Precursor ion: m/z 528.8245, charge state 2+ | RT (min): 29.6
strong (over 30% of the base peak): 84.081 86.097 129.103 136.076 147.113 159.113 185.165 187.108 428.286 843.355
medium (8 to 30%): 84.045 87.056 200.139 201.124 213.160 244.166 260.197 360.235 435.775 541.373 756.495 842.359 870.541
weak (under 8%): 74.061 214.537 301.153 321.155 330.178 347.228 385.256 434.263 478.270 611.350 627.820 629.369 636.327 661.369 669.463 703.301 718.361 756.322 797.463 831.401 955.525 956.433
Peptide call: SVNSKIPALK
Match confidence: 99%
Alternative assignments: none close
Modified residues: none
Theoretical neutral mass: 1055.6339 Da
Explained intensity: 63%
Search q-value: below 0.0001
From protein: Kinesin-like protein KIF2C (Kif2c, Q922S8)
Precursor neutral mass: 1055.634 Da
Residues the ladder does not order: S1-V2, P7-A8
Assignments:
- y1, 147.11
- y2, 260.20
- y4, 428.29
- y5, 541.37
- y6, 669.46
- y7, 756.50
- y8, 870.54
- y8^2, 435.78
- b2, 187.11
- b3, 301.15
- b6, 629.37
- b8, 797.46
- y1-18, 129.10
- b6-18, 611.35
- a2, 159.11
- internal NSK, 330.18
- imm. K-17, 84.08
- imm. L/I, 86.10
- imm. N, 87.06

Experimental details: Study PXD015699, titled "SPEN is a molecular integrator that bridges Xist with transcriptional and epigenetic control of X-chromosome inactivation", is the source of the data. Sample from Mus musculus. The peptides result from digestion with trypsin. Mass spectrometer: Q Exactive HF-X. Fragmentation method: HCD.